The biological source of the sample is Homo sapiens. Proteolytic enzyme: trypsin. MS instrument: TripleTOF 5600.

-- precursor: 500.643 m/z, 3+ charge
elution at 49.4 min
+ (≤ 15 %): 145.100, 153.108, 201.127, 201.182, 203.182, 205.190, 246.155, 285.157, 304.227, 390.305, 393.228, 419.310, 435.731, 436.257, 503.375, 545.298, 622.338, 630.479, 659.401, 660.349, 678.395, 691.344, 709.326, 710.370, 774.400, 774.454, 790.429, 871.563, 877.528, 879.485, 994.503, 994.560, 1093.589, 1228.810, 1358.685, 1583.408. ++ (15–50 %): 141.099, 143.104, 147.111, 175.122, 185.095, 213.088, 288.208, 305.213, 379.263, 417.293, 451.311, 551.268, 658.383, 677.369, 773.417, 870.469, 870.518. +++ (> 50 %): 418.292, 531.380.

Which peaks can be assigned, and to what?
- y1 +R, 175.122
- y2 +I, 288.208
- y4 +QE, 545.298
- y5 +I, 658.383
- y6 +D, 773.417
- y7 +P, 870.469
- y7 2+, 435.731
- b1 +[iTRAQ8plex]-L, 418.292
- b2 +L, 531.380
- a1, 390.305
- internal-PD, 213.088
- intact tag, 305.213

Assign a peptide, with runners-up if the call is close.
[iTRAQ8plex]-LLVPDIQEIR, very strong

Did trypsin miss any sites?
Zero.

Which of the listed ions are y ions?
y1, y2, y4, y5, y6 and y7.